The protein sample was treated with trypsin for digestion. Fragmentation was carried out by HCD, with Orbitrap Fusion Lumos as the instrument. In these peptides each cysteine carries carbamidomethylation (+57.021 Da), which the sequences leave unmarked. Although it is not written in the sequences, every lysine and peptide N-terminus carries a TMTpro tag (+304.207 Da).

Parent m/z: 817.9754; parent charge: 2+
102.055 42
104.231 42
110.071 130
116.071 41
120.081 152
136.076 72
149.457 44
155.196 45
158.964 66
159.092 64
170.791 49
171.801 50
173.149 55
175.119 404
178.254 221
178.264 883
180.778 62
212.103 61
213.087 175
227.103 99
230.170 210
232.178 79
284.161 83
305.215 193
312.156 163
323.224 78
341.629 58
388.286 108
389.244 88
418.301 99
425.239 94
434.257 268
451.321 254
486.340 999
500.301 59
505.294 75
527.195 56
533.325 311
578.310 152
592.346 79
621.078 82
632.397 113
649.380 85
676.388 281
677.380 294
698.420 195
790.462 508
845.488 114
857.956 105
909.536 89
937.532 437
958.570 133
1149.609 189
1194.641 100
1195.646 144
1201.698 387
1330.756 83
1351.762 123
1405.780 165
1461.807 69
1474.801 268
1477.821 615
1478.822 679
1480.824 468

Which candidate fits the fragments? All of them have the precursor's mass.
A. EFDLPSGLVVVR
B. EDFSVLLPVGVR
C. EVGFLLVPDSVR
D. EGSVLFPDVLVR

Answer: D
Ion types: b and y; matched: 3 for A, 3 for B, 4 for C and 12 for D.

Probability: 99%
Annotated peaks: [(486.340, "y4"), (790.462, "b5"), (937.532, "b6"), (175.119, "y1"), (1201.698, "y11"), (677.380, "b4"), (434.257, "b1"), (698.420, "y6"), (305.215, "cleaved tag"), (1149.609, "b8"), (312.156, "int(PDV)"), (578.310, "b3"), (120.081, "imm. F"), (958.570, "y8"), (845.488, "y7"), (425.239, "int(PDVL)"), (909.536, "a6"), (649.380, "a4"), (592.346, "y11-H2O²⁺"), (102.055, "imm. E")]